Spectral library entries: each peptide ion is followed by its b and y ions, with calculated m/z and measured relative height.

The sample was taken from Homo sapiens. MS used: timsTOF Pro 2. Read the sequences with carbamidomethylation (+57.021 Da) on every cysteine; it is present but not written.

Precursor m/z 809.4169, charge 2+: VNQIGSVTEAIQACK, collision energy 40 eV
307.143, 475 (y2+)
342.177, 999 (b3+)
378.181, 508 (y3+)
455.261, 790 (b4+)
506.239, 524 (y4+)
512.283, 620 (b5+)
619.323, 370 (y5+)
690.360, 274 (y6+)
698.383, 902 (b7+)
819.403, 306 (y7+)
920.451, 451 (y8+)
928.473, 395 (b9+)
999.511, 588 (b10+)
1019.519, 564 (y9+)
1106.551, 427 (y10+)
1163.573, 435 (y11+)
1276.657, 362 (y12+)

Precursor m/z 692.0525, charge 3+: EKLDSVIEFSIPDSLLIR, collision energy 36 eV
258.145, 118 (b2+)
288.203, 307 (y2+)
371.229, 142 (b3+)
401.287, 184 (y3+)
407.245, 417 (y7++)
463.787, 155 (y8++)
486.256, 41 (b4+)
514.371, 273 (y4+)
531.279, 260 (b9++)
573.288, 107 (b5+)
574.795, 132 (b10++)
601.403, 440 (y5+)
645.359, 64 (y11++)
672.356, 165 (b6+)
716.430, 458 (y6+)
737.377, 145 (b13++)
785.440, 126 (b7+)
813.483, 999 (y7+)
914.483, 279 (b8+)
926.567, 219 (y8+)
1013.599, 303 (y9+)
1061.551, 289 (b9+)
1148.583, 283 (b10+)
1160.667, 175 (y10+)
1261.667, 180 (b11+)

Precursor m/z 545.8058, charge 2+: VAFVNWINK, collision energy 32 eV
261.156, 143 (y2+)
318.181, 99 (b3+)
374.240, 197 (y3+)
417.250, 46 (b4+)
531.293, 8 (b5+)
560.319, 165 (y4+)
674.362, 999 (y5+)
717.372, 36 (b6+)
773.430, 886 (y6+)
830.456, 54 (b7+)
920.499, 559 (y7+)
991.536, 291 (y8+)

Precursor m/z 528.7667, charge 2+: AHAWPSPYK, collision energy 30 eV
209.103, 362 (b2+)
280.140, 500 (b3+)
407.229, 718 (y3+)
466.220, 393 (b4+)
494.261, 506 (y4+)
591.314, 961 (y5+)
650.305, 518 (b6+)
747.357, 493 (b7+)
777.393, 737 (y6+)
848.430, 999 (y7+)
985.489, 250 (y8+)

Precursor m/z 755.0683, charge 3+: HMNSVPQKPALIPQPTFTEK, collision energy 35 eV
383.150, 481 (b3+)
470.182, 637 (b4+)
569.250, 703 (b5+)
602.319, 962 (b11++)
658.861, 266 (b12++)
671.374, 829 (y12++)
707.387, 644 (b13++)
722.372, 437 (y6+)
794.361, 592 (b7+)
847.977, 770 (y15++)
850.430, 333 (y7+)
922.456, 377 (b8+)
941.028, 488 (y17++)
944.001, 999 (b17++)
947.483, 725 (y8+)
998.049, 474 (y18++)
1173.651, 163 (y10+)
1341.741, 577 (y12+)

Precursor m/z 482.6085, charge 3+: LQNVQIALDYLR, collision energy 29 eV
288.203, 691 (y2+)
356.193, 925 (b3+)
451.266, 463 (y3+)
455.261, 476 (b4+)
566.293, 409 (y4+)
583.320, 369 (b5+)
679.377, 999 (y5+)
750.414, 469 (y6+)
863.499, 449 (y7+)
991.557, 268 (y8+)